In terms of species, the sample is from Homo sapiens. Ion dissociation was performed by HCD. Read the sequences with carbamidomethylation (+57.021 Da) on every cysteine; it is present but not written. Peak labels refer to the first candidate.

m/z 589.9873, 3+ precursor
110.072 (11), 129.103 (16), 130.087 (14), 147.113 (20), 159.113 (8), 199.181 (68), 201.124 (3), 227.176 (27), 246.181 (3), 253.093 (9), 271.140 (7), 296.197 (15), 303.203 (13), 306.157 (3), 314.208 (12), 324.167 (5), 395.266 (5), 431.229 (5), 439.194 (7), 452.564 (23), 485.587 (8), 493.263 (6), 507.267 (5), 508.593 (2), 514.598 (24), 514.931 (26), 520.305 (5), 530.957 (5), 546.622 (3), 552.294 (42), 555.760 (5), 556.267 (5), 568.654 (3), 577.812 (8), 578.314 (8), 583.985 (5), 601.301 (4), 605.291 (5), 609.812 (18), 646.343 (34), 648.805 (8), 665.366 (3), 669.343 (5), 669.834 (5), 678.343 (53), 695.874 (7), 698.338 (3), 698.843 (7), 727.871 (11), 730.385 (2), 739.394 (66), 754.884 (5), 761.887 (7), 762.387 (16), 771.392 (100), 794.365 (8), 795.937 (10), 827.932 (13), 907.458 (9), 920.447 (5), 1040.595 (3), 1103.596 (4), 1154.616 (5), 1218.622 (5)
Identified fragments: [(147.113, "y1 +K"), (246.181, "y2 +V"), (303.203, "y3 +G"), (1103.596, "y10"), (552.294, "y10^2+"), (1218.622, "y11 +D"), (609.812, "y11^2+"), (678.343, "y12^2+ +H"), (727.871, "y13^2+ +V"), (485.587, "y13^3+"), (771.392, "y14^2+ +S"), (514.598, "y14^3+"), (827.932, "y15^2+ +L"), (227.176, "b2 +IL"), (314.208, "b3 +S"), (665.366, "b6 +VHD"), (761.887, "b14^2+"), (129.103, "y1-H2O"), (130.087, "y1-NH3"), (1154.616, "y11-CH4SO"), (577.812, "y11-CH4SO^2+"), (601.301, "y11-NH3^2+"), (646.343, "y12-CH4SO^2+"), (669.343, "y12-H2O^2+"), (669.834, "y12-NH3^2+"), (695.874, "y13-CH4SO^2+"), (739.394, "y14-CH4SO^2+"), (762.387, "y14-H2O^2+"), (795.937, "y15-CH4SO^2+"), (296.197, "b3-H2O"), (395.266, "b4-H2O"), (199.181, "a2"), (568.654, "p-CH4SO^3+"), (583.985, "p-H2O^3+"), (201.124, "internal LS"), (253.093, "internal HD"), (306.157, "internal SVH-H2O"), (324.167, "internal SVH"), (439.194, "internal SVHD"), (110.072, "H immonium"), (514.931, "y14^3+ iso1"), (578.314, "y11-CH4SO^2+ iso1")]
Shortlist:
#1 ILSVHDSARPM[+15.9949]LEGVK (near certain)
PTMs: oxidation on M11
Error: +2.9 ppm
Taxon: Homo sapiens
Neutral mass: 1766.940 Da
Stretches of unproven order: S7-E13